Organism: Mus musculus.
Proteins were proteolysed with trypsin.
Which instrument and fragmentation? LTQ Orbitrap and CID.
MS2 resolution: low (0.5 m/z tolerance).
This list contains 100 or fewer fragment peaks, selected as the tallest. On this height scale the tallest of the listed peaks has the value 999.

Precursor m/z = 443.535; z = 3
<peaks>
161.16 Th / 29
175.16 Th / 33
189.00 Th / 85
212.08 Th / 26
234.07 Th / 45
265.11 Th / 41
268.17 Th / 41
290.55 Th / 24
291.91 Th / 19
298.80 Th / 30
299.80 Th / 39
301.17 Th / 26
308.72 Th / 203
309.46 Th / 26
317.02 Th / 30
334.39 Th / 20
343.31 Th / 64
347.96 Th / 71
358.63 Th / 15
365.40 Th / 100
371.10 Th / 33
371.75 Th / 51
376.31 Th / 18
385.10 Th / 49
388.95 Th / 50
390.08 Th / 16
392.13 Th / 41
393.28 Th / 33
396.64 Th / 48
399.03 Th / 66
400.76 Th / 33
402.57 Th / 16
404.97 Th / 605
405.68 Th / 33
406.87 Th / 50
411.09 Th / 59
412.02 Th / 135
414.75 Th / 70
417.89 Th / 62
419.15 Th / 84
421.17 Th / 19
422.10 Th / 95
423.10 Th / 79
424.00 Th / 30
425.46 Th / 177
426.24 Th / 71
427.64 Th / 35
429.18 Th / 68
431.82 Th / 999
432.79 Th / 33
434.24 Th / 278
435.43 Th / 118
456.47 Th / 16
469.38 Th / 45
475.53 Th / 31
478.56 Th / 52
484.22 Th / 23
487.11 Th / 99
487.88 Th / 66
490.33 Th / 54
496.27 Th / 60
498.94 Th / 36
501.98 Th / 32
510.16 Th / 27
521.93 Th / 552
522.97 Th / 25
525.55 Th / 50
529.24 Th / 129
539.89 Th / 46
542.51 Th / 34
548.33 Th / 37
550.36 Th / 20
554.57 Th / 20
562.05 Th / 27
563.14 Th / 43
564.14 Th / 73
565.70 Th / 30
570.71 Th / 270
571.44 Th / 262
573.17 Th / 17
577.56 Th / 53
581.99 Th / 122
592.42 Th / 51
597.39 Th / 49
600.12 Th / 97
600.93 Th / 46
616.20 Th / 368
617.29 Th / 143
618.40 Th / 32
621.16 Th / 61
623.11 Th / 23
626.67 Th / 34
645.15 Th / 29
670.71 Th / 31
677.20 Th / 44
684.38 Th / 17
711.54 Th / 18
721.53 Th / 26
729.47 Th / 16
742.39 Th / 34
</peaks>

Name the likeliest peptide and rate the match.
STS(ph)MLISSAHSK [0.99]

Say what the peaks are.
y2 (234.07), y3 (371.10), y5 (529.24), y6 (616.20), y6^2 (308.72), y7^2 (365.40), y8^2 (422.10), y10^2 (570.71), b2 (189.00), b5 (600.12), y10-H3PO4^2 (521.93), b4 or y9^2 (487.11), b5 M+1 (600.93), y6 M+1 (617.29)